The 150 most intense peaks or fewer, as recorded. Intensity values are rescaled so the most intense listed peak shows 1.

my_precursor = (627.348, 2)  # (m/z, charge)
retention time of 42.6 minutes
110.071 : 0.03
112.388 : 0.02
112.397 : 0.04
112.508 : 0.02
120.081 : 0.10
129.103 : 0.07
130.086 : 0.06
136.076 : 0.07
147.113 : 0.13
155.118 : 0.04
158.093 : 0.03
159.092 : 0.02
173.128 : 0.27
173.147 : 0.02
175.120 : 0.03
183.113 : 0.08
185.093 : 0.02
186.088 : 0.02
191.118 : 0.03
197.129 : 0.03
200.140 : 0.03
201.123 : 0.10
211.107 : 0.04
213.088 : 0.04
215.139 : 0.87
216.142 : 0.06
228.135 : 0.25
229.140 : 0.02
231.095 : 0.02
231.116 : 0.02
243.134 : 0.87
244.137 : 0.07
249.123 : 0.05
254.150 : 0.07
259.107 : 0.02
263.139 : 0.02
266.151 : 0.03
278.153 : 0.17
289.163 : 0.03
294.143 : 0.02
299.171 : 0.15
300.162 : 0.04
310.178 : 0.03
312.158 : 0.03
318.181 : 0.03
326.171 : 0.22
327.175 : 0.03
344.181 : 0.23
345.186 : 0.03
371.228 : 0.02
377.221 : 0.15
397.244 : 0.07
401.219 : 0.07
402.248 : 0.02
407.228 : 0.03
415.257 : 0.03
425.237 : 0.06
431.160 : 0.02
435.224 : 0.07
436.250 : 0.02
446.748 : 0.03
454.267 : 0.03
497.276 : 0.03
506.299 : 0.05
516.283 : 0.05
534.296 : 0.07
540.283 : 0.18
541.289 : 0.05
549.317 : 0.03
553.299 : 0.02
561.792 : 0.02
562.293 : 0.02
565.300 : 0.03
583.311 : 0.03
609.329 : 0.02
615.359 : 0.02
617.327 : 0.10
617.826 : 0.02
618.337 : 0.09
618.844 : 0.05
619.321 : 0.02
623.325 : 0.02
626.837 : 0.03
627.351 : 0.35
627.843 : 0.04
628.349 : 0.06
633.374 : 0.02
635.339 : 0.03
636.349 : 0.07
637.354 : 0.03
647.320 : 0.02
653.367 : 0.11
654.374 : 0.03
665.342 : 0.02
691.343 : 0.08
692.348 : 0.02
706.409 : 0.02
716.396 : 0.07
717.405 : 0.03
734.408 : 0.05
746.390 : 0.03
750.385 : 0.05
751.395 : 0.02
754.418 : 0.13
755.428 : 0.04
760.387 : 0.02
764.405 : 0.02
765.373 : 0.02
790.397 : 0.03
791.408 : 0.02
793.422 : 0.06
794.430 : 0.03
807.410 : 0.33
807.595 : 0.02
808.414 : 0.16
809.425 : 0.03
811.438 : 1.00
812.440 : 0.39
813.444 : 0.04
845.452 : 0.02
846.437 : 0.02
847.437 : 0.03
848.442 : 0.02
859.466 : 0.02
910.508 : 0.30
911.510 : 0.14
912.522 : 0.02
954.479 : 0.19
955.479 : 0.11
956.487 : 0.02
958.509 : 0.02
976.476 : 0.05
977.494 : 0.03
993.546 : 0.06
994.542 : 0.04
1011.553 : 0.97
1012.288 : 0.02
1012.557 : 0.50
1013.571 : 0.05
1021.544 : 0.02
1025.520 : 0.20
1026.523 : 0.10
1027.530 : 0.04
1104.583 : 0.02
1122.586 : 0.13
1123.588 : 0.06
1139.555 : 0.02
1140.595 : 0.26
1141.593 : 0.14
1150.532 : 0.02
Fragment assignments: 129.10: y1-H2O; 130.09: y1-NH3; 136.08: imm. Y; 147.11: y1; 173.13: int. TV-CO; 183.11: int. TV-H2O; 201.12: int. TV; 215.14: a2; 216.14: a2 isotope; 231.12: int. VM; 243.13: b2; 244.14: b2 isotope; 263.14: int. YV; 278.15: y2; 326.17: b3-H2O; 327.18: b3-H2O isotope; 344.18: b3; 345.19: b3 isotope; 371.23: int. VGTL; 377.22: y3; 425.24: b4-H2O; 435.22: int. GTLY; 446.75: y8-H2O++; 497.28: y9-H2O++; 540.28: y4; 541.29: y4 isotope; 561.79: y10-H2O++; 562.29: y10-H2O++ isotope; 583.31: b6-H2O; 653.37: y5; 654.37: y5 isotope; 754.42: y6; 755.43: y6 isotope; 793.42: y7-H2O; 794.43: y7-H2O isotope; 811.44: y7; 812.44: y7 isotope; 813.44: y7 2nd isotope; 910.51: y8; 911.51: y8 isotope; 993.55: y9-H2O; 994.54: y9-H2O isotope; 1011.55: y9; 1012.56: y9 isotope; 1122.59: y10-H2O; 1123.59: y10-H2O isotope; 1140.60: y10; 1141.59: y10 isotope
Interpretation: IETVGTLYVMK (good, 90%)
Modified residues: none
Theoretical neutral mass: 1252.6737 Da
Bonds covered: 10 of 10
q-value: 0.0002

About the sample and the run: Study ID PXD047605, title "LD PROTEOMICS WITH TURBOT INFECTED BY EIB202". Species: Scophthalmus maximus. Cleavage enzyme: trypsin. Tandem mass spectra were obtained on Q Exactive HF by means of HCD fragmentation.